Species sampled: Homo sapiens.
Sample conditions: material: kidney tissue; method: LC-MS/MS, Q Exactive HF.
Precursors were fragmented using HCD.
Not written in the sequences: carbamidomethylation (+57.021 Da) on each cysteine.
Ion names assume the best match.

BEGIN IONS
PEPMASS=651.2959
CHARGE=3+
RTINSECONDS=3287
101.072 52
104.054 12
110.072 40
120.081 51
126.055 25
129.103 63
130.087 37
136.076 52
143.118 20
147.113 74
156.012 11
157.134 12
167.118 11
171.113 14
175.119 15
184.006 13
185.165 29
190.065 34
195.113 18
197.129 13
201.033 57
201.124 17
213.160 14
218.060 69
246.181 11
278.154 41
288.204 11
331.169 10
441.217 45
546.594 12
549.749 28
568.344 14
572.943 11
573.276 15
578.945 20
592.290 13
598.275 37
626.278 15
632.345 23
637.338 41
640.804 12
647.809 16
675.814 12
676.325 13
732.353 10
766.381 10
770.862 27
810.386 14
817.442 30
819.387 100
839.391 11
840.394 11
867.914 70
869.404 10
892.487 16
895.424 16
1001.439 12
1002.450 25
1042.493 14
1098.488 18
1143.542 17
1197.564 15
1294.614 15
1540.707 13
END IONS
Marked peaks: 147.113 [y1], 278.154 [y2], 441.217 [y3], 637.338 [y5], 766.381 [y6], 895.424 [y7], 1042.493 [y8], 1143.542 [y9], 640.804 [y10^2], 1540.707 [y12], 770.862 [y12^2], 819.387 [y13^2], 546.594 [y13^3], 867.914 [y14^2], 578.945 [y14^3], 218.060 [b2], 129.103 [y1-H2O], 130.087 [y1-NH3], 810.386 [y13-H2O^2], 190.065 [a2], 167.118 [internal-PP-CO], 195.113 [internal-PP], 197.129 [internal-PV], 592.290 [internal-PPPYH], 104.054 [Imm-M], 110.072 [Imm-H], 120.081 [Imm-F], 136.076 [Imm-Y]
Proposed peptide: GCPPPYHTFEEPVYMK
How sure: 0.99
Mods: only the fixed ones
Monoisotopic mass: 1950.8644 Da
Bond coverage: 12 of 15
Protein match: Cytochrome c oxidase subunit 1 (MT-CO1, P00395)
Residues: 497-512
Taxon: Homo sapiens
Residues whose order the peaks leave open: G1-C2, P5-Y6, P12-V13